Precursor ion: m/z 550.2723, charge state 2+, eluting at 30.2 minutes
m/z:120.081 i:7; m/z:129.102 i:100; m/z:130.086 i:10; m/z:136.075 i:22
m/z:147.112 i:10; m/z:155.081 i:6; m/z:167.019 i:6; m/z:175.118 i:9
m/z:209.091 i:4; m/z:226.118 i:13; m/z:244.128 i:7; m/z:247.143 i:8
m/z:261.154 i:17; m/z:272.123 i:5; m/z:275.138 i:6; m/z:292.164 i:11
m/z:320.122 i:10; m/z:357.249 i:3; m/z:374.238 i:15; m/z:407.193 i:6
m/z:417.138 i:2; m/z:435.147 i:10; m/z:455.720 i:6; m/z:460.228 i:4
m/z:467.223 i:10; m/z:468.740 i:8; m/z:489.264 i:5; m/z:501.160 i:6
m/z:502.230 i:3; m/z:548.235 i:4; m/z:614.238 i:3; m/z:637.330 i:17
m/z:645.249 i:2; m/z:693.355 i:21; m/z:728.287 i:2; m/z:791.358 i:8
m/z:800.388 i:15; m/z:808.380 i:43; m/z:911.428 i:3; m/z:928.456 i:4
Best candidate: YKDGFDLNK
Confidence in the match: 99%
Molecular formula: C50H74N12O16
Precursor error: -4.1 ppm
Backbone bonds with an ion: 7 of 8
Source protein: Interleukin-13 receptor subunit alpha-2 (IL13RA2, Q14627)
Protein positions: 91-99
Protein's organism: Homo sapiens
Stretches of unproven order: G4-F5
Explained peaks: 120.081 immonium F; 129.102 y1-H2O; 130.086 y1-NH3; 136.075 immonium Y; 147.112 y1; 244.128 y2-NH3; 261.154 y2; 275.138 b2-NH3; 292.164 b2; 320.122 internal DGF; 374.238 y3; 407.193 b3; 435.147 internal DGFD; 460.228 y8-NH3++; 468.740 y8++; 489.264 y4; 693.355 y6; 791.358 y7-NH3; 808.380 y7

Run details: Derived from Homo sapiens. Precursor fragmentation: HCD.